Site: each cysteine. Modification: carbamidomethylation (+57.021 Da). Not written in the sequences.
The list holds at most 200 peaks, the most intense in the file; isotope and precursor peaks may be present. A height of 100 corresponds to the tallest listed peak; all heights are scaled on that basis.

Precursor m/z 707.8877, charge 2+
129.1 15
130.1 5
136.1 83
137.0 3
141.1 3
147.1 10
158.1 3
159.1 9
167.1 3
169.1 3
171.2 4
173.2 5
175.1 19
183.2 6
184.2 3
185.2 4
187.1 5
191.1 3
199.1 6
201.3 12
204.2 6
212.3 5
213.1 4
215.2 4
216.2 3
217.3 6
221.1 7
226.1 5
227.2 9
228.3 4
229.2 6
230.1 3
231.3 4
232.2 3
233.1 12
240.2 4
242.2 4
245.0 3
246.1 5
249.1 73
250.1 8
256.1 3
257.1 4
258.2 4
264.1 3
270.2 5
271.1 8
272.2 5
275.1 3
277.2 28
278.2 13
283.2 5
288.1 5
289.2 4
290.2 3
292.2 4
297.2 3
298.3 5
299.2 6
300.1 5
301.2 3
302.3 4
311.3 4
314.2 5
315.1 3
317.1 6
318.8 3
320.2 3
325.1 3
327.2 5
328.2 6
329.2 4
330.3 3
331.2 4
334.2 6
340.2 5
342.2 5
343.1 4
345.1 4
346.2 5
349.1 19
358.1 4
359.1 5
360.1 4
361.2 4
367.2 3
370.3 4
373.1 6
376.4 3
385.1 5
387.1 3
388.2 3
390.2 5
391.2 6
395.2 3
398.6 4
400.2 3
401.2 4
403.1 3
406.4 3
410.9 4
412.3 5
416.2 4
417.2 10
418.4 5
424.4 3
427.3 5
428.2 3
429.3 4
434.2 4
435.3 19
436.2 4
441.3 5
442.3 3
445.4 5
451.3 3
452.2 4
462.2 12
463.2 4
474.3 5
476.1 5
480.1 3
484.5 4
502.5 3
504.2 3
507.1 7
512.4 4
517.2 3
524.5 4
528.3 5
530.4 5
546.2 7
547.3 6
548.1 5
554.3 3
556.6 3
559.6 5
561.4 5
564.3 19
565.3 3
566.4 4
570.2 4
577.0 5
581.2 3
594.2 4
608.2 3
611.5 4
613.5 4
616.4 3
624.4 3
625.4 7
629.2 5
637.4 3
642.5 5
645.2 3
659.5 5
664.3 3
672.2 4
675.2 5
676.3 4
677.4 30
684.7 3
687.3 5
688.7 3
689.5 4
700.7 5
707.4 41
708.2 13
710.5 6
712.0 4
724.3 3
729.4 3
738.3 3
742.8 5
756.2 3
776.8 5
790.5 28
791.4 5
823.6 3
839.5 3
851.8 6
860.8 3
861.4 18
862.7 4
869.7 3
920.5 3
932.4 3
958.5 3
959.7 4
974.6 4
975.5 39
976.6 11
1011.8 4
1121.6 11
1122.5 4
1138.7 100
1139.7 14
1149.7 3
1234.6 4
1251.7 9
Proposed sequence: YIYNALIEFIR (secure)
Modified residues: none; Formula: C69H103N15O17; Theoretical neutral mass: 1413.7656 Da; Error: -3.4 ppm; Matched intensity: 33%; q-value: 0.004; Protein's organism: Homo sapiens; Measured neutral mass: 1413.761 Da; Specificity: one end was not made by the enzyme; Residues the ladder does not order: none
Annotation: 1138.7: y9, 249.1: a2, 975.5: y8, 677.4: y5, 277.2: b2, 790.5: y6, 175.1: y1, 564.3: y4, 435.3: y3, 861.4: y7, 1139.7: y9 M+1, 976.6: y8 M+1, 1121.6: y9-NH3, 417.2: y3-H2O, 1251.7: y10, 625.4: b5, 791.4: y6 M+1, 288.1: y2, 1122.5: y9-NH3 M+1, 436.2: y3 M+1, 738.3: b6, 554.3: b4, 565.3: y4 M+1

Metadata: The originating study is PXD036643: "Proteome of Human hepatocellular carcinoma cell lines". The sample was sourced from Homo sapiens. Sample conditions: run type: fraction series; strain: HCCLM3; material: cultured cells; health: hepatocellular carcinoma; medium: DMEM with 10% fetal bovine serum; extract: whole-cell lysate tryptic peptides, high-pH reversed-phase fractionated; fraction: 3. Proteins were digested with trypsin. Precursors were fragmented using HCD; instrument: Q Exactive HF. MS2 resolution: low (0.5 m/z tolerance).